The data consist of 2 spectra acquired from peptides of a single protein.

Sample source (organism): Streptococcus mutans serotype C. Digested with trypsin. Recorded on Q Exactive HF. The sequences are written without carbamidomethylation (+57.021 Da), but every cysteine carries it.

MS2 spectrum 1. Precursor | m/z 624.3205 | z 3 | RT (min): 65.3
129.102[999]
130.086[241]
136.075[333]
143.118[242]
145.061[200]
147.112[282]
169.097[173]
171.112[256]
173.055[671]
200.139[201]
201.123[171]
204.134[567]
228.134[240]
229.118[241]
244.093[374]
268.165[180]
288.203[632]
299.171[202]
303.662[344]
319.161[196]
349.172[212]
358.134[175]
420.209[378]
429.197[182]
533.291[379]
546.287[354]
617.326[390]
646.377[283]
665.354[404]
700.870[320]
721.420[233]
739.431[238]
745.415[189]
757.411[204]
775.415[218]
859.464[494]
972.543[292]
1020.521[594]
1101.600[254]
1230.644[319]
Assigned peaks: 147.11 = y1; 204.13 = y2; 319.16 = y3; 546.29 = y6; 617.33 = y7; 745.42 = y8; 859.46 = y9; 972.54 = y10; 1101.60 = y11; 1230.64 = y12; 665.35 = y13^2; 700.87 = y14^2; 757.41 = y15^2; 173.06 = b2; 244.09 = b3; 358.13 = b4; 129.10 = y1-H2O; 130.09 = y1-NH3; 145.06 = a2; 143.12 = internal-AV-CO; 171.11 = internal-AV; 200.14 = internal-KA; 201.12 = internal-VE-CO; 228.13 = internal-NL; 229.12 = internal-VE; 299.17 = internal-ANL; 429.20 = internal-AVEE
Interpretation: N(+0.98)GANLAVEEINKAGGIDGK 0.95

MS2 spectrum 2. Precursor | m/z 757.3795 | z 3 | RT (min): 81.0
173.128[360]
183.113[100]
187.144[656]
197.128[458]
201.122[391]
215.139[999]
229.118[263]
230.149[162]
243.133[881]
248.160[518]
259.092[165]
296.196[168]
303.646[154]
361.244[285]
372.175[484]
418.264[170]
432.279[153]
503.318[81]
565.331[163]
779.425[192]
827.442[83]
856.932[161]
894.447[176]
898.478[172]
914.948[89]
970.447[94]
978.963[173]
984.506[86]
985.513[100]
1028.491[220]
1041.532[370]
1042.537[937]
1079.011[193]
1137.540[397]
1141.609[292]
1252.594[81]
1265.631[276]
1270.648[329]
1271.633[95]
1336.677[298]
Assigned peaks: 248.16 = y2; 361.24 = y3; 432.28 = y4; 503.32 = y5; 779.43 = y7; 894.45 = y8; 1137.54 = y10; 1265.63 = y11; 1336.68 = y12; 856.93 = y15^2; 978.96 = y17^2; 1028.49 = y18^2; 1079.01 = y19^2; 215.14 = b2; 230.15 = y2-H2O; 970.45 = y17-NH3^2; 197.13 = b2-H2O; 296.20 = b3-H2O; 187.14 = a2; 173.13 = internal-TV-CO; 183.11 = internal-TV-H2O; 201.12 = internal-TV; 229.12 = internal-VE
Interpretation: ITVEDTFQAKDQDFQ(+0.98)AALTK 0.98

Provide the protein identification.
ABC transporter substrate-binding protein (IGS65_000420, A0AAX1K2I9).

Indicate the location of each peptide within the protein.
NGANLAVEEINKAGGIDGK (61-79), ITVEDTFQAKDQDFQAALTK (208-227).

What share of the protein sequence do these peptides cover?
Residues covered: 39; residues in the protein: 390; coverage: 10%.